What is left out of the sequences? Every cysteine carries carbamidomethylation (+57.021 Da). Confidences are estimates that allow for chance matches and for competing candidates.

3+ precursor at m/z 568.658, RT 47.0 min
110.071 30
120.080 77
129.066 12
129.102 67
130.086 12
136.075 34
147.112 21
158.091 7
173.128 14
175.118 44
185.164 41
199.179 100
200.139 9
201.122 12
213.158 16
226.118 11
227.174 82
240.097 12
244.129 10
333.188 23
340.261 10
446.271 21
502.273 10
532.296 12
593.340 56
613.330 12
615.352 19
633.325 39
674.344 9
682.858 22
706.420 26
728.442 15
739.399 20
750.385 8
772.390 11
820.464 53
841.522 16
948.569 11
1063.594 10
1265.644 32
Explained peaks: 175.118 -> y1, 333.188 -> y3, 446.271 -> y4, 593.340 -> y5, 706.420 -> y6, 820.464 -> y7, 948.569 -> y8, 1063.594 -> y9, 532.296 -> y9²⁺, 1265.644 -> y11, 633.325 -> y11²⁺, 682.858 -> y12²⁺, 739.399 -> y13²⁺, 227.174 -> b2, 340.261 -> b3, 158.091 -> y1-NH3, 674.344 -> y12-NH3²⁺, 199.179 -> a2, 173.128 -> internal-LS-CO, 185.164 -> internal-LV-CO, 201.122 -> internal-LS, 213.158 -> internal-LV, 244.129 -> internal-DK, 120.080 -> imm. F
Putative peptide: ILLVSDDKNIFLSAR (secure, 99%)
Mods: none | Chemical formula: C77H130N20O23 | Share of listed intensity explained: 71% | Bond coverage: 11 of 14 | Neutral mass: 1702.952 Da

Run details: Peptides were generated by digestion with trypsin. Which instrument and fragmentation? Orbitrap Exploris 480 and HCD.